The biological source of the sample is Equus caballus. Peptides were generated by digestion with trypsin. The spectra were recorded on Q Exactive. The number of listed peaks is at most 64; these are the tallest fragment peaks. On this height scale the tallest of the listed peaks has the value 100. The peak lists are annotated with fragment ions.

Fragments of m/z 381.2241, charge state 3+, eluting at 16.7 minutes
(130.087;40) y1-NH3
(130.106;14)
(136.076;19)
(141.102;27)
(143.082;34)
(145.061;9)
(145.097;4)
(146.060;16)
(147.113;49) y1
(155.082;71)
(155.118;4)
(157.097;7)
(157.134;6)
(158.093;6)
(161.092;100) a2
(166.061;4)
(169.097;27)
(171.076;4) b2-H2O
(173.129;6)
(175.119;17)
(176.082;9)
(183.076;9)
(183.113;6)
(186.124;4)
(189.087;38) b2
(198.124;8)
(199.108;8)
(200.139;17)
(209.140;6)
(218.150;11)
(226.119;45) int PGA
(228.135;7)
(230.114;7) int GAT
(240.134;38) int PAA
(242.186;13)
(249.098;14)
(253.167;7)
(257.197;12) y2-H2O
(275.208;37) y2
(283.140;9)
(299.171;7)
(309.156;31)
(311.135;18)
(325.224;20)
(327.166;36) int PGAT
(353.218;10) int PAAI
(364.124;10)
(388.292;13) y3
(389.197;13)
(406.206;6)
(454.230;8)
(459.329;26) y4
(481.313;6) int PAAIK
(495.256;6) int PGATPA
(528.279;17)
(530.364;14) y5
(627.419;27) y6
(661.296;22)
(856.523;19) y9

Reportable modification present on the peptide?
The answer is no.

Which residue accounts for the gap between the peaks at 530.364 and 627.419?
Difference 97.055, in line with proline (P) (residue mass 97.053).

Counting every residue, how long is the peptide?
12 residues.

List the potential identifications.
TSPGATPAAIKK
Conf.: 0.99

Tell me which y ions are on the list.
y1, y2, y3, y4, y5, y6 and y9.

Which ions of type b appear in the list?
b2.

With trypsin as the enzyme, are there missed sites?
1: after K11.

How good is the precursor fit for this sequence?
Theoretical m/z = 381.2240, thus error = +0.2 ppm.